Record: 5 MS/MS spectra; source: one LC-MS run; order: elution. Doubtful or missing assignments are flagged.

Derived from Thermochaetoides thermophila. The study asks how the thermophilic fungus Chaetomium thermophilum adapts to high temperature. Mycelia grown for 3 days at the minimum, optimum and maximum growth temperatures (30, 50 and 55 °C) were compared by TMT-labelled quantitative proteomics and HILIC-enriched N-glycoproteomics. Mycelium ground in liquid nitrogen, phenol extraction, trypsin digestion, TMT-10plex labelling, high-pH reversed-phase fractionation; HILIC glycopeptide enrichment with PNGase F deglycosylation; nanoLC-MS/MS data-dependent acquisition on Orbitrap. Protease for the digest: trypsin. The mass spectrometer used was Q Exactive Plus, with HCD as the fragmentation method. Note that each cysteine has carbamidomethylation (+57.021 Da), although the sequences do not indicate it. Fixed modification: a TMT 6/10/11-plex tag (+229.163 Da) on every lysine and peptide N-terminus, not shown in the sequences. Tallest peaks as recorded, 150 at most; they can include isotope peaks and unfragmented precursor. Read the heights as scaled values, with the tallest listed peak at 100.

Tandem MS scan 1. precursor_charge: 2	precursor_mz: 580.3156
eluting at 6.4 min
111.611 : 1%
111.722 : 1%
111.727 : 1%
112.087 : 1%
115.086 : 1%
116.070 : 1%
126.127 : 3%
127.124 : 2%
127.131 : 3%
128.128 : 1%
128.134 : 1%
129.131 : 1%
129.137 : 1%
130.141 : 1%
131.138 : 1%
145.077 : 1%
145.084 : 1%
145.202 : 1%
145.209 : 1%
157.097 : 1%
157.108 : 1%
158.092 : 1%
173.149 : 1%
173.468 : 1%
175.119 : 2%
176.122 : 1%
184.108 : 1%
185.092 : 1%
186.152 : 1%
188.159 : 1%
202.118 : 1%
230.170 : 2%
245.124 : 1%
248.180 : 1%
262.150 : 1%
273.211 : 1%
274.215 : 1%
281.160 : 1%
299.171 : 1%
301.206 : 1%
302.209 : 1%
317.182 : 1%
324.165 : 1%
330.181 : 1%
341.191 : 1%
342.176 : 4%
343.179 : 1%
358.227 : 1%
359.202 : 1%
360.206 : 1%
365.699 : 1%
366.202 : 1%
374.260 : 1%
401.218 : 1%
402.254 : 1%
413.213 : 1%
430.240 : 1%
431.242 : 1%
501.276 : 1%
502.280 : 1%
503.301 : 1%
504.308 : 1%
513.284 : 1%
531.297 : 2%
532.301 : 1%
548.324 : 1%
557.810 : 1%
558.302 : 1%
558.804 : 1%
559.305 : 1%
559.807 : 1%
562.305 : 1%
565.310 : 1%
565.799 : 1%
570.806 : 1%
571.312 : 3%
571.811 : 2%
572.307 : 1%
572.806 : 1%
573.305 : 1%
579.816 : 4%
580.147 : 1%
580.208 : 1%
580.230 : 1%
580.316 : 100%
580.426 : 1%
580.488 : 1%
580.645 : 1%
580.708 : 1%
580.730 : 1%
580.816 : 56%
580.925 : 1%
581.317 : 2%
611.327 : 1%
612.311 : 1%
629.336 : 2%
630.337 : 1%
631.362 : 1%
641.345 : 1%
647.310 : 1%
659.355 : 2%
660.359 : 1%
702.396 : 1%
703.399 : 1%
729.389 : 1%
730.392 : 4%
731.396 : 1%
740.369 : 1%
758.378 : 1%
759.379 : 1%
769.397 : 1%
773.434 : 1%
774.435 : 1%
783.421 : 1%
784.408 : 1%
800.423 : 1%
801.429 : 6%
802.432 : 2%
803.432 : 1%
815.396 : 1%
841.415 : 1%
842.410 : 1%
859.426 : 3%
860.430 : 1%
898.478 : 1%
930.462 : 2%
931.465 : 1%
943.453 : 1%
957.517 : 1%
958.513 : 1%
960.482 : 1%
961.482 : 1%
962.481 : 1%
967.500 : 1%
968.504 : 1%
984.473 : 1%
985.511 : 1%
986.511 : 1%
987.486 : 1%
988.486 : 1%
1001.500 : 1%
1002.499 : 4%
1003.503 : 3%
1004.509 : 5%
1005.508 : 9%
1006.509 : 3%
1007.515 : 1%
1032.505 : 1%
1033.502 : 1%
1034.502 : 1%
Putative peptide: AEQAENLR
ID confidence: 55%
Ion assignments:
y1: 175.119
y3: 402.254
y4: 531.297
y6: 730.392
y6(2+): 365.699
y7: 859.426
b1: 301.206
b3: 558.302
b4: 629.336
b5: 758.378
b7: 985.511
y1-H2O: 157.108
y1-NH3: 158.092
y4-H2O: 513.284
y7-H2O: 841.415
b4-H2O: 611.327
b4-NH3: 612.311
b5-H2O: 740.369
b7-H2O: 967.500
a1: 273.211
a7: 957.517
p-H2O(2+): 571.312
p(2+): 580.316
imm. R-NH3: 112.087
intact tag: 230.170
reporter: 126.127
reporter: 127.124
reporter: 127.131
reporter: 128.128
reporter: 128.134
reporter: 129.131
reporter: 129.137
reporter: 130.141
reporter: 131.138
y1 iso1: 176.122
a1 iso1: 274.215
b1 iso1: 302.209
y6(2+) iso1: 366.202
y4 iso1: 532.301
b3 iso1: 559.305
p-H2O(2+) iso1: 571.811
p-H2O(2+) iso2: 572.307
p-H2O(2+) iso3: 572.806
b4 iso1: 630.337
y6 iso1: 731.396
b5 iso1: 759.379
y7 iso1: 860.430
a7 iso1: 958.513
b7-H2O iso1: 968.504
b7 iso1: 986.511

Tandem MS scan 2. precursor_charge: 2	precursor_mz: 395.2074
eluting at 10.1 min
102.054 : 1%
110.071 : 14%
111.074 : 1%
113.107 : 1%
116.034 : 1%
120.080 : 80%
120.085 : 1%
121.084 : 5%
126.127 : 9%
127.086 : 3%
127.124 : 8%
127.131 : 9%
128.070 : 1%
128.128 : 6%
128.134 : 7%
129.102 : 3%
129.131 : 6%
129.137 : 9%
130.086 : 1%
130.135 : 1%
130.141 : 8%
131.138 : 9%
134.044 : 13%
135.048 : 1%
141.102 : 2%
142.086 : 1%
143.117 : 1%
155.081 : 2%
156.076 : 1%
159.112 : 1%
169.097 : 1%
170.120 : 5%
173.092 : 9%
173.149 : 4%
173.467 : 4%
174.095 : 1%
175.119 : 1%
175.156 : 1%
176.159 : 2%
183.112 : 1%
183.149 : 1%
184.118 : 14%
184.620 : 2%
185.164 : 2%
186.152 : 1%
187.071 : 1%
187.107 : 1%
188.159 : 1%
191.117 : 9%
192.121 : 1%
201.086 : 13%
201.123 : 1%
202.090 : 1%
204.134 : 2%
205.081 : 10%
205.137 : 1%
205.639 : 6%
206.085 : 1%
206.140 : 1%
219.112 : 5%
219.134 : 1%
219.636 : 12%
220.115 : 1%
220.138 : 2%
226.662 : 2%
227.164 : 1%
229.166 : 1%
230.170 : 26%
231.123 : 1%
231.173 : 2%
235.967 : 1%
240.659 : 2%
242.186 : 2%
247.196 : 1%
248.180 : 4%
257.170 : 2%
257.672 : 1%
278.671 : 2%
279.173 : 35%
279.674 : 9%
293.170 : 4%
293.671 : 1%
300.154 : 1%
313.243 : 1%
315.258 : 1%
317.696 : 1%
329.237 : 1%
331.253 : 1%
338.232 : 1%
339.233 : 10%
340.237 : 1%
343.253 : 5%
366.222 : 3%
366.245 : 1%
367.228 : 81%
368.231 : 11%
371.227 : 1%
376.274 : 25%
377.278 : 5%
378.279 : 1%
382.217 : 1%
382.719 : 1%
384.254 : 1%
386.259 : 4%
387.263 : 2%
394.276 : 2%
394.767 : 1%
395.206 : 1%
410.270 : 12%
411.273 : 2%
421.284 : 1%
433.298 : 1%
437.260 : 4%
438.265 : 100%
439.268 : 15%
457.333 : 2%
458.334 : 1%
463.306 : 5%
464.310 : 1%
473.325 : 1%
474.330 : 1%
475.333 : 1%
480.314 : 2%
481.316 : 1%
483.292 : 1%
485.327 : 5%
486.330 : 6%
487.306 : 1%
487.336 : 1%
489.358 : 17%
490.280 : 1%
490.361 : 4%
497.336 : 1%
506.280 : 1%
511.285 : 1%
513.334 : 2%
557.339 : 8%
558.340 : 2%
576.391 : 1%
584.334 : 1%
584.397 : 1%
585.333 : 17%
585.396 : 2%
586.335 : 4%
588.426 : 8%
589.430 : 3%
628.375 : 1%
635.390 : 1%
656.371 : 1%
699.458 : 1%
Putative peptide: no confident match

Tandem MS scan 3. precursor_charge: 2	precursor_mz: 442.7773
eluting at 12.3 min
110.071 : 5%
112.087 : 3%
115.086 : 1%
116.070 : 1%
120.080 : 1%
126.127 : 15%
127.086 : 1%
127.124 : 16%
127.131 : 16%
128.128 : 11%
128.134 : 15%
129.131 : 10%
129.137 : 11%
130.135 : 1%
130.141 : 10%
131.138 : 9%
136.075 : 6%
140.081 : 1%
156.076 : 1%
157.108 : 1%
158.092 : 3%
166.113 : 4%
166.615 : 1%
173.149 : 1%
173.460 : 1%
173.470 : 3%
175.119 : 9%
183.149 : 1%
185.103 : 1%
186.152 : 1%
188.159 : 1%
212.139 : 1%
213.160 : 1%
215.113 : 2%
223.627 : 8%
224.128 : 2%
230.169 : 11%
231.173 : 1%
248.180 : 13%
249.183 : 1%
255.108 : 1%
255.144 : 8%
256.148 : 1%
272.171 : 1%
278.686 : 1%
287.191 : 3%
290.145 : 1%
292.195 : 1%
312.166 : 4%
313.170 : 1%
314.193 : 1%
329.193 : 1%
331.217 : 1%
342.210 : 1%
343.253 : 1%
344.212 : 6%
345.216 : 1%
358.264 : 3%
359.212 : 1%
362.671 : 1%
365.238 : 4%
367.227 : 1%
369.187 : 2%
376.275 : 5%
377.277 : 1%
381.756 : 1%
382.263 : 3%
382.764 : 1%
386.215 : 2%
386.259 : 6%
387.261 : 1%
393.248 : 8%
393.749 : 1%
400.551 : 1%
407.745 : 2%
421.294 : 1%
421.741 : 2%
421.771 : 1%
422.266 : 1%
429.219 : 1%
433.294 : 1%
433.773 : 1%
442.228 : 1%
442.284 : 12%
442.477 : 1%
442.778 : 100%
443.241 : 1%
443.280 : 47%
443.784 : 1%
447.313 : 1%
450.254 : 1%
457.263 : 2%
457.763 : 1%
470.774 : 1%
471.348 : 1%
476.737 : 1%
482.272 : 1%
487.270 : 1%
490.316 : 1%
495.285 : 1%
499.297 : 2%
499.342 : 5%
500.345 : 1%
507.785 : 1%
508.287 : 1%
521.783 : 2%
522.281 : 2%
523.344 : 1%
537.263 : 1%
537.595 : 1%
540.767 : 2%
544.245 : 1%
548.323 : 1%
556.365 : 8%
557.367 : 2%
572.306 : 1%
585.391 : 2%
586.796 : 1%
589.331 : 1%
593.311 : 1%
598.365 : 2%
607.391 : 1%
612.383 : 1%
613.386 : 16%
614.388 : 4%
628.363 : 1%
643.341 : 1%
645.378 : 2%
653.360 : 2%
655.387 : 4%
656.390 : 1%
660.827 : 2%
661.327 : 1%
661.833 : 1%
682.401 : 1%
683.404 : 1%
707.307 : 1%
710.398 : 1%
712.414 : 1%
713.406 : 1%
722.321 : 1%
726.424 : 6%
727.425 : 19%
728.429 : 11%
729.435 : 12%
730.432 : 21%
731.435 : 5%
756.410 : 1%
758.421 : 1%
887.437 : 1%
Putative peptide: GVGLGPR
ID confidence: 50%
Also possible: GVLGGPR 20%
The order of two neighbouring residues is in doubt.
Ion assignments under the best match:
y1: 175.119
y2: 272.171
y3: 329.193
y5: 499.297
y6: 598.365
b1: 287.191
b2: 386.259
b4: 556.365
b5: 613.386
y1-H2O: 157.108
y1-NH3: 158.092
y2-NH3: 255.144
y3-NH3: 312.166
y5-NH3: 482.272
a2: 358.264
a5: 585.391
p-H2O(2+): 433.773
p(2+): 442.778
imm. R-NH3: 112.087
intact tag: 230.169
reporter: 126.127
reporter: 127.124
reporter: 127.131
reporter: 128.128
reporter: 128.134
reporter: 129.131
reporter: 129.137
reporter: 130.135
reporter: 130.141
reporter: 131.138
intact tag iso1: 231.173
y2-NH3 iso1: 256.148
y3-NH3 iso1: 313.170
b2 iso1: 387.261
p(2+) iso1: 443.280
p(2+) iso2: 443.784
b4 iso1: 557.367
b5 iso1: 614.388

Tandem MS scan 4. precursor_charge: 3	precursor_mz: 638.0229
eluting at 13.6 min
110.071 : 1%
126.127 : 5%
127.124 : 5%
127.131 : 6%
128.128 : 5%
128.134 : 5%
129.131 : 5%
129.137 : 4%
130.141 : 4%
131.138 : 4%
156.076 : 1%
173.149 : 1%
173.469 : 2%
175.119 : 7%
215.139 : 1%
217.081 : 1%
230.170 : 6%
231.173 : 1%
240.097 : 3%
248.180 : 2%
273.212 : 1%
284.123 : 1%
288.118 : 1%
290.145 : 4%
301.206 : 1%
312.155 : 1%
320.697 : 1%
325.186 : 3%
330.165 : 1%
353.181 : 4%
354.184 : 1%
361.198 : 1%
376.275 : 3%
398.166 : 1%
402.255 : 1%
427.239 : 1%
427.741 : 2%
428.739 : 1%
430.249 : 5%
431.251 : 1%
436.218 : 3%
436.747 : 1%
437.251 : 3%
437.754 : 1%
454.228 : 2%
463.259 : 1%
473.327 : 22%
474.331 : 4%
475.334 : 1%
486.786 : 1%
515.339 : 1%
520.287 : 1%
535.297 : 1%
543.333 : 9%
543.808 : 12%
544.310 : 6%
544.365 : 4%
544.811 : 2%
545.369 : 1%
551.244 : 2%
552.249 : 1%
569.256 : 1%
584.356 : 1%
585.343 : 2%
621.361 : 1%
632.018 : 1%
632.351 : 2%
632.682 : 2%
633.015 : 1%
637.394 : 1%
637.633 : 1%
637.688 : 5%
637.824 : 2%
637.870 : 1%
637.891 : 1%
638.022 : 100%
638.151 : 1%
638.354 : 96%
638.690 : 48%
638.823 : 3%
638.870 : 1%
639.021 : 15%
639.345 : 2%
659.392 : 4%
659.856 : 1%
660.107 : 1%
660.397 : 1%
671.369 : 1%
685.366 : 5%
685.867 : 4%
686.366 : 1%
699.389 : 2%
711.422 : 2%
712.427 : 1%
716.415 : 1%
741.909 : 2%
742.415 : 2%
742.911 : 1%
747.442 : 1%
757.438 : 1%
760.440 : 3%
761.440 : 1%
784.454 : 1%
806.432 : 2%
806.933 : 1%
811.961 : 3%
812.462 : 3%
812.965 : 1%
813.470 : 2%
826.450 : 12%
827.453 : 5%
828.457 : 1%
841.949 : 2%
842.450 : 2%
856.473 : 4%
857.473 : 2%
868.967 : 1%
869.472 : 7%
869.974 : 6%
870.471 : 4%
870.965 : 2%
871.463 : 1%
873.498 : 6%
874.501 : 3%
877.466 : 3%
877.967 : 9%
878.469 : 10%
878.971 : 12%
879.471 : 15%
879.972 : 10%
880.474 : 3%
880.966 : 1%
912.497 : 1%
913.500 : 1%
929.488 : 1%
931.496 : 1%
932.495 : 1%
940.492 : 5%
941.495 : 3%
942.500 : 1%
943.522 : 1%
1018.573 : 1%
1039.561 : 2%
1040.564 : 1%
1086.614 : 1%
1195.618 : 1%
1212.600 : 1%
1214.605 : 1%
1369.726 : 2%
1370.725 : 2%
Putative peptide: none found

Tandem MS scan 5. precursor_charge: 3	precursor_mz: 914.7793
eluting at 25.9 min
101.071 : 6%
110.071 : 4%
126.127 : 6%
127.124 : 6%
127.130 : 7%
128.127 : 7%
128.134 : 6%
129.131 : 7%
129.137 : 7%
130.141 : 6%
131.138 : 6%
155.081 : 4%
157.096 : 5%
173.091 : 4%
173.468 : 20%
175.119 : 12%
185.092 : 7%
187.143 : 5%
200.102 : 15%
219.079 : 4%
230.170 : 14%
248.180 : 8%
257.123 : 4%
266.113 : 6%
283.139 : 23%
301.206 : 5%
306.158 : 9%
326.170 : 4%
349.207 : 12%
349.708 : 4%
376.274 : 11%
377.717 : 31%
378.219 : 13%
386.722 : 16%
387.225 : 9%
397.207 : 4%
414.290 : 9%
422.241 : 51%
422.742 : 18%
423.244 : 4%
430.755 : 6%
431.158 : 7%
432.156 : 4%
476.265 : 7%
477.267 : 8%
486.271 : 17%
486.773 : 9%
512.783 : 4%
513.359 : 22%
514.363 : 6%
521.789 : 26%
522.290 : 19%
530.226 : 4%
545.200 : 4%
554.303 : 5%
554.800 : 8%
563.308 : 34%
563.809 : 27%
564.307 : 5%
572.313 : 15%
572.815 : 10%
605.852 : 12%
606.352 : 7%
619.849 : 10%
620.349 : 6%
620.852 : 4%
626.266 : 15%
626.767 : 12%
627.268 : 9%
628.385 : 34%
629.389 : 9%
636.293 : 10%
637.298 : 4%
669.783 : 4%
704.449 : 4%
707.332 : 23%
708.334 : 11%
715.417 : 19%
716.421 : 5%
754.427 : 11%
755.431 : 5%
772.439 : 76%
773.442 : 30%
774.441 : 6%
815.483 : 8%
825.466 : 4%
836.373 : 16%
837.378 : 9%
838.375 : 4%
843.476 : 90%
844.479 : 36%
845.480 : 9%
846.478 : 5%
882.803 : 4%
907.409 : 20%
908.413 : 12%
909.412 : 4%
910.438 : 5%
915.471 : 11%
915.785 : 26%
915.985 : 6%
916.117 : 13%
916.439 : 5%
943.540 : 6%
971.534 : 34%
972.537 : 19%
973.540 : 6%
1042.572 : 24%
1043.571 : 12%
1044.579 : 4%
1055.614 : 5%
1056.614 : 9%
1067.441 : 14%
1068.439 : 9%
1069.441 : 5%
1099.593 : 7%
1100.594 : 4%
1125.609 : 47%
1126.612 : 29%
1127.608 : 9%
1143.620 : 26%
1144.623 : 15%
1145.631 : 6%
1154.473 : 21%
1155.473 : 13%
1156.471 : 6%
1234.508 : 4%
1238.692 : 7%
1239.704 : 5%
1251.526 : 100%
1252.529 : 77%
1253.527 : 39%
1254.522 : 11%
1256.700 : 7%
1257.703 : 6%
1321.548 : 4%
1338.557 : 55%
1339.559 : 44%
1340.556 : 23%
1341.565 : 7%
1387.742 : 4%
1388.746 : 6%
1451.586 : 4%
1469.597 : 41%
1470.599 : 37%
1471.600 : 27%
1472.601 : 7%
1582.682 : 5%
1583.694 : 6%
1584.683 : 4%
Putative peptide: unassigned